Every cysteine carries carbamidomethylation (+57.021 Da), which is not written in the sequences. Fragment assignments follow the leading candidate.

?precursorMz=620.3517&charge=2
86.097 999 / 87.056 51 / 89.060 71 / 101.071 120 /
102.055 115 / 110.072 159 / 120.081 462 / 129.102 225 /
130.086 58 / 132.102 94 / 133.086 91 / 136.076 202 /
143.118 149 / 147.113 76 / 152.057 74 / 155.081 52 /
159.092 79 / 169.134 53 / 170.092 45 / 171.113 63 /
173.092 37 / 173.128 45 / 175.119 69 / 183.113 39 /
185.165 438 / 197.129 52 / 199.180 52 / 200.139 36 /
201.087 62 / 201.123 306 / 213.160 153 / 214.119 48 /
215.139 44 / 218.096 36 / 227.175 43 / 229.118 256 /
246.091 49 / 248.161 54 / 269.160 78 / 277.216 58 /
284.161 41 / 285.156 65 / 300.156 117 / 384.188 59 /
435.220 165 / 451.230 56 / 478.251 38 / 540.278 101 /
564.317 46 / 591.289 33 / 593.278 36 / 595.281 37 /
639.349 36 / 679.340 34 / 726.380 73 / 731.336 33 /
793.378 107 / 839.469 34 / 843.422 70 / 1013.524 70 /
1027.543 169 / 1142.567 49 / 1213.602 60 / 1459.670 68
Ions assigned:
m/z 86.097: imm L/I
m/z 110.072: imm H
m/z 132.102: y1
m/z 185.165: a2
m/z 213.160: b2
m/z 269.160: y2
m/z 384.188: y3
m/z 540.278: y5
m/z 639.349: y6
m/z 726.380: y7
m/z 839.469: y8
m/z 1027.543: y10
Peptide call: VISTLSVGVDHL
Match confidence: fairly high
Alternatives: none in contention
Formula: C55H94N14O18
Bonds covered: 8 of 11
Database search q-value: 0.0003
Protein match: Glyoxylate reductase/hydroxypyruvate reductase (Grhpr, Q91Z53)
Protein positions: 77-88
Taxon: Mus musculus
Termini: one end was not made by the enzyme

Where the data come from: The sample comes from Mus musculus. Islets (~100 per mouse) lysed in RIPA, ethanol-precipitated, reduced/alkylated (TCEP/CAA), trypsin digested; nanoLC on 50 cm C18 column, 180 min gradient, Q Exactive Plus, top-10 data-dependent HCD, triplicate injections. Recorded for this sample: strain: NOD; material: pancreatic islets. The proteins underwent trypsin digestion. Peaks come from MaxQuant's processed lists, in which most multiply charged fragments are given as 1+.